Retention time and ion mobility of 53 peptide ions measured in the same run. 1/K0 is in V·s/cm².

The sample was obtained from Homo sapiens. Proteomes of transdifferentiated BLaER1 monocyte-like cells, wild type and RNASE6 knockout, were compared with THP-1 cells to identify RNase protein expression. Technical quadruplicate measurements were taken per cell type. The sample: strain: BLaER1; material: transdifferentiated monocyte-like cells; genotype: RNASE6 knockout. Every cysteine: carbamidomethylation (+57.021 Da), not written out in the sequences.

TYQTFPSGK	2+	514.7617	5.5	0.830
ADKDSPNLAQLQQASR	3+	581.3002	31.2	0.805
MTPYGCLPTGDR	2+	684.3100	40.5	0.954
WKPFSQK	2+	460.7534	16.1	0.797
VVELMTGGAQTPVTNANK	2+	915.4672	46.6	1.109
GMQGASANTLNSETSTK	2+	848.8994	18.4	1.055
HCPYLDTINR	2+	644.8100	25.8	0.938
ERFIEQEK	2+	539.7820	8.7	0.874
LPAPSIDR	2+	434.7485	25.8	0.786
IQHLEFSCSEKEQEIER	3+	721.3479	32.6	0.918
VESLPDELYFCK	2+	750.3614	69.1	1.011
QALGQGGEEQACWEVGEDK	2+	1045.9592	44.5	1.133
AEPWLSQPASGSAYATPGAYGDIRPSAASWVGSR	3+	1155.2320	76.5	1.071
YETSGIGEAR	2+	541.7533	13.8	0.870
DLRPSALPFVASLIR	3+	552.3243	87.2	0.883
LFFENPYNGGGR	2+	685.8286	60.6	0.950
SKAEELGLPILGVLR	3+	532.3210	82.5	0.847
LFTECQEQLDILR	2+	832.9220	71.7	1.062
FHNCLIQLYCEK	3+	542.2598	53.9	0.828
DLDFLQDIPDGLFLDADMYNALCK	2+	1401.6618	95.6	1.377
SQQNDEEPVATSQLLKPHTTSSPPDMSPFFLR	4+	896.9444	76.3	1.038
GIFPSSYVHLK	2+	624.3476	57.5	0.973
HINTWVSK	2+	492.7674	12.8	0.831
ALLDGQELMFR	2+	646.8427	74.1	0.944
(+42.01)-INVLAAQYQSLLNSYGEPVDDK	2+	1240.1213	90.2	1.298
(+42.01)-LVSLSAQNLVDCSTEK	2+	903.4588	74.5	1.116
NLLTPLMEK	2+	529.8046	62.9	0.875
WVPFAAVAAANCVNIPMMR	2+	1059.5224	88.5	1.209
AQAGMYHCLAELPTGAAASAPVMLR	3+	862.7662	74.7	0.981
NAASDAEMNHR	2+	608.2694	4.3	0.902
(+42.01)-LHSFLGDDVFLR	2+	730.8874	82.2	1.013
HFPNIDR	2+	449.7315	16.9	0.792
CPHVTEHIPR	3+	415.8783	10.3	0.721
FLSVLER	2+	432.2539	48.8	0.790
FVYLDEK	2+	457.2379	34.2	0.816
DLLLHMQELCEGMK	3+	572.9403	73.7	0.816
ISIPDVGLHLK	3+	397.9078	67.0	0.771
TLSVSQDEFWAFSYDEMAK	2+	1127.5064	86.1	1.228
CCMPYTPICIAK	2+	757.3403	60.3	1.004
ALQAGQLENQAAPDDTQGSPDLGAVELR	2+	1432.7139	68.1	1.383
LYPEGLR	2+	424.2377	36.4	0.806
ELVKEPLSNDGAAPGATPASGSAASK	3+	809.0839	35.4	0.941
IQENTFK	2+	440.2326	10.6	0.774
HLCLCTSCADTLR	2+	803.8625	34.4	1.073
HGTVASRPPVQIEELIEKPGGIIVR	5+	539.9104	72.2	0.846
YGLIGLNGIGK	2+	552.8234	66.0	0.877
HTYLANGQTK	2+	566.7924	6.0	0.892
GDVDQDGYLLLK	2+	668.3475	61.1	0.966
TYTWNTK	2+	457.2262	17.9	0.802
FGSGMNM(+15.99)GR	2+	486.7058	9.4	0.804
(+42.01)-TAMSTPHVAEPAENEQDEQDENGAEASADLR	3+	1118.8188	49.0	1.034
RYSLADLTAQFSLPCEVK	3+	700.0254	82.6	0.841
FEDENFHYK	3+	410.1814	24.1	0.742